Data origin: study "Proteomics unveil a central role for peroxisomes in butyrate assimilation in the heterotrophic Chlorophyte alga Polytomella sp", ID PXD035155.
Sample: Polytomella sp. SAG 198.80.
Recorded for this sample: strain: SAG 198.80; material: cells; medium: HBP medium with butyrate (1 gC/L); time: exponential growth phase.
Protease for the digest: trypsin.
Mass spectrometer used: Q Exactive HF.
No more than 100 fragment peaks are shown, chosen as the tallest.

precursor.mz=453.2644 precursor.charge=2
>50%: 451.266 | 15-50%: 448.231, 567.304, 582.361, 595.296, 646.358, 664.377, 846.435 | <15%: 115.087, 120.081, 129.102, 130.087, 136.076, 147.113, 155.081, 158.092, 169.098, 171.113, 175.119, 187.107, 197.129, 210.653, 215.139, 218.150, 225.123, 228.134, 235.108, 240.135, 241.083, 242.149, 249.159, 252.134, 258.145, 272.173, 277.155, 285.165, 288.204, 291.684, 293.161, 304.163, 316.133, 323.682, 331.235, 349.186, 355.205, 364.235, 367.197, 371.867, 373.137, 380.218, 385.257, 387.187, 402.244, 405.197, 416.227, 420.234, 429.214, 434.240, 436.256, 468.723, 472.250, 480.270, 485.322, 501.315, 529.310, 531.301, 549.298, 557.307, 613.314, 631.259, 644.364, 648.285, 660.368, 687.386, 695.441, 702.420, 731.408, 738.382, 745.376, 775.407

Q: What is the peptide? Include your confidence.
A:
1) LQYVGVAR - 98%

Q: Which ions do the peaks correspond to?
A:
- 664.38: y_6
- 175.12: y_1
- 660.37: b_6
- 775.41: y_7-NH3
- 501.32: y_5
- 731.41: b_7
- 136.08: immonium Y
- 402.24: y_4
- 242.15: b_2
- 158.09: y_1-NH3
- 225.12: b_2-NH3

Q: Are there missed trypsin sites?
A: No site was missed.